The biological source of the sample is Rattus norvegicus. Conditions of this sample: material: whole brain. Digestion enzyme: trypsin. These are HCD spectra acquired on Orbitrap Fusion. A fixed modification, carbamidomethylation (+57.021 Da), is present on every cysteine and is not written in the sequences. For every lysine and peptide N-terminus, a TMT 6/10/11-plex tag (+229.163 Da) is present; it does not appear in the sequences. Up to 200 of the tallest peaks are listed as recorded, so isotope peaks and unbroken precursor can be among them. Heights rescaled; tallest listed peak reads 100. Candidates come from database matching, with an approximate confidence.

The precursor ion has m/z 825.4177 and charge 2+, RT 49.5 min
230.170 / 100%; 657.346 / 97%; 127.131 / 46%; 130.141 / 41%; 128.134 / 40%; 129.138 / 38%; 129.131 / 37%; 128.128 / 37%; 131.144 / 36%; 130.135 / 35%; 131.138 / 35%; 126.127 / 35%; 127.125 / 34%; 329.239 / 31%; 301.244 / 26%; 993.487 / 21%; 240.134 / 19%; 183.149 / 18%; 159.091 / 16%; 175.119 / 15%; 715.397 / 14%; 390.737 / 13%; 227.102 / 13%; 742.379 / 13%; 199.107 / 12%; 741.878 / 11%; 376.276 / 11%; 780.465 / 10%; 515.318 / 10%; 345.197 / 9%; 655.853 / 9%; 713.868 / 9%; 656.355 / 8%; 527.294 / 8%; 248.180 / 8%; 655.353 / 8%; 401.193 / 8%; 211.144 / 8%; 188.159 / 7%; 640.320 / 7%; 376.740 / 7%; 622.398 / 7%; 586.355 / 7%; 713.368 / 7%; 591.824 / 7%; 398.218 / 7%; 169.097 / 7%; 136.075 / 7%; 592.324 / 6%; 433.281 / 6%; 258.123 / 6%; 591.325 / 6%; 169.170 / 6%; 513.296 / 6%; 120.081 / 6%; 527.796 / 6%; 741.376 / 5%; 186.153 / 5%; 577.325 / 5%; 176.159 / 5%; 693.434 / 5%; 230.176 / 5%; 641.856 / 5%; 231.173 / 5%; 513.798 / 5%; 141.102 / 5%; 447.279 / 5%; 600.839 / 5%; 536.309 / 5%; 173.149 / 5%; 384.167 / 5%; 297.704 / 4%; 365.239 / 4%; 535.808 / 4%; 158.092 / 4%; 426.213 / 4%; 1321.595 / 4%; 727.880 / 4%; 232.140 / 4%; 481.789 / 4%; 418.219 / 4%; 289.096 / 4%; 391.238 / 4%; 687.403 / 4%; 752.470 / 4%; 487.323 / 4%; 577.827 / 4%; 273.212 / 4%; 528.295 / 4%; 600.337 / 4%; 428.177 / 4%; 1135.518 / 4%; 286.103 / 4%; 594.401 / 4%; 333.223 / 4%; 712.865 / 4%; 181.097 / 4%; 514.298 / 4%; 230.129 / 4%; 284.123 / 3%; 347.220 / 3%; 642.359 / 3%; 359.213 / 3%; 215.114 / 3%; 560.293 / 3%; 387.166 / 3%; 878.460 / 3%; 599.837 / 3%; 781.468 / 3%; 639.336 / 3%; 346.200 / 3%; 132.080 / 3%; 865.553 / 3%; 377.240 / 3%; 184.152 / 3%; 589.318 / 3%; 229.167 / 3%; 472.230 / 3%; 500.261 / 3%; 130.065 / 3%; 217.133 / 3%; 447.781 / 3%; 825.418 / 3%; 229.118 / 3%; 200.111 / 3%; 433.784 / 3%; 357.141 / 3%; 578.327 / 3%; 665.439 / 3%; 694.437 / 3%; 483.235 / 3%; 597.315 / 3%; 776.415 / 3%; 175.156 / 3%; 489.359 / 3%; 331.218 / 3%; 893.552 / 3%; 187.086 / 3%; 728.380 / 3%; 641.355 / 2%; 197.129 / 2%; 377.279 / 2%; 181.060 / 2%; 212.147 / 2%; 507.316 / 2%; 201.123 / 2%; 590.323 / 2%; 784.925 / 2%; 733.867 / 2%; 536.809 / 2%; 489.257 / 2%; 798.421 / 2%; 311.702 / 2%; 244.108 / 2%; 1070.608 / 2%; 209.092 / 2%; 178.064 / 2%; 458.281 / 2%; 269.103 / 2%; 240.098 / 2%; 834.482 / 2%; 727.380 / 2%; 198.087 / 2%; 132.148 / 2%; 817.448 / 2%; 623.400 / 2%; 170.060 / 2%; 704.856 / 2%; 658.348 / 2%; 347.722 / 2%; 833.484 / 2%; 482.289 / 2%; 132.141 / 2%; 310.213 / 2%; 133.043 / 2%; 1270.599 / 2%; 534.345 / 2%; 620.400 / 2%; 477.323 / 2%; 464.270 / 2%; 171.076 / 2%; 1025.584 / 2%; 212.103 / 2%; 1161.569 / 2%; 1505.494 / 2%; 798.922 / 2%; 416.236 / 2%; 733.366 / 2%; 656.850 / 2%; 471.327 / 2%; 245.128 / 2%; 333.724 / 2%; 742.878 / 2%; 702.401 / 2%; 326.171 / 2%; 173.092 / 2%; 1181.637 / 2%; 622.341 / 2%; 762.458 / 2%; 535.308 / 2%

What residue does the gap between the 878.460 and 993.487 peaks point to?
gap=115.027; residue=aspartate (D); residue mass=115.027

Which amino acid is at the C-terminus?
Arginine, R.

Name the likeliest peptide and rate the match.
VWAEYDPAAWGR 0.99

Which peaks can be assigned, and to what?
tag reporter	126.127
tag reporter	127.125
tag reporter	127.131
tag reporter	128.128
tag reporter	128.134
tag reporter	129.131
tag reporter	129.138
tag reporter	130.135
tag reporter	130.141
tag reporter	131.138
tag reporter	131.144
tag reporter isotope	132.141
tag reporter isotope	132.148
Y immonium	136.075
y1-NH3	158.092
W immonium	159.091
y1	175.119
y2-NH3	215.114
tag ion	230.170
tag ion isotope	231.173
y2	232.140
internal PAA	240.134
internal DPA	284.123
a1	301.244
b1	329.239
internal WAE	387.166
y3-NH3	401.193
y3	418.219
internal PAAW	426.213
y4-NH3	472.230
internal PAAWG	483.235
a2	487.323
y4	489.257
b2	515.318
y5	560.293
b3	586.355
y6-NH3	640.320
y6	657.346
y6 isotope	658.348
a4	687.403
b4	715.397
precursor(2+)	825.418
b5	878.460
b6	993.487
y10	1135.518
b8	1161.569
y11	1321.595

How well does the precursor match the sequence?
A theoretical m/z of 825.4173 puts the error at +0.5 ppm.